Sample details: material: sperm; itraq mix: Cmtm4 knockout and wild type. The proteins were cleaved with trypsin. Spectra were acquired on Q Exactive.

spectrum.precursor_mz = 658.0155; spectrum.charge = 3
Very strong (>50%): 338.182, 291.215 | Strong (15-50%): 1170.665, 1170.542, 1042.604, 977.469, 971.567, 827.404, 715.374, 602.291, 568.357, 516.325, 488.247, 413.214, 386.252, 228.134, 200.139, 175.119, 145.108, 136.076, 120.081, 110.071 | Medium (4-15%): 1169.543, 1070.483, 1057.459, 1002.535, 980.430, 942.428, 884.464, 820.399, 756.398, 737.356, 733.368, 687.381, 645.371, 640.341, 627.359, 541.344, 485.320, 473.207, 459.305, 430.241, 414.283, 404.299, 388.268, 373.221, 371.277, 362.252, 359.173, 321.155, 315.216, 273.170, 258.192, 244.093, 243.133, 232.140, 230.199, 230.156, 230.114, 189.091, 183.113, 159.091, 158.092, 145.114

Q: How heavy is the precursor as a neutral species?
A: 1971.025 Da; that is (m/z − 1.00728) times 3.

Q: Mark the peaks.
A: [(291.22, "y1"), (200.14, "a2"), (145.11, "cleaved tag"), (516.33, "y4"), (228.13, "b2"), (715.37, "y12²⁺"), (459.31, "y3"), (756.40, "y6-NH3"), (362.25, "y2"), (359.17, "b3"), (645.37, "y5"), (627.36, "y5-H2O"), (1002.54, "y8"), (230.16, "y3²⁺"), (884.46, "y7-NH3")]

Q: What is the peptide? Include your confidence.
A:
#1 NIMALENAITQQEGPAK[+144.1021] (near certain, 99%)

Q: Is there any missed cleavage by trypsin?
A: No, none.

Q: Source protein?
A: Tektin-1 (Tekt1, Q9DAJ2), residues 295 to 311.

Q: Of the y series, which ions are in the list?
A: y1, y2, y3, y4, y5, y8 and y12.

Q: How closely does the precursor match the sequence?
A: m/z (calc) = 658.0145; error = +1.5 ppm.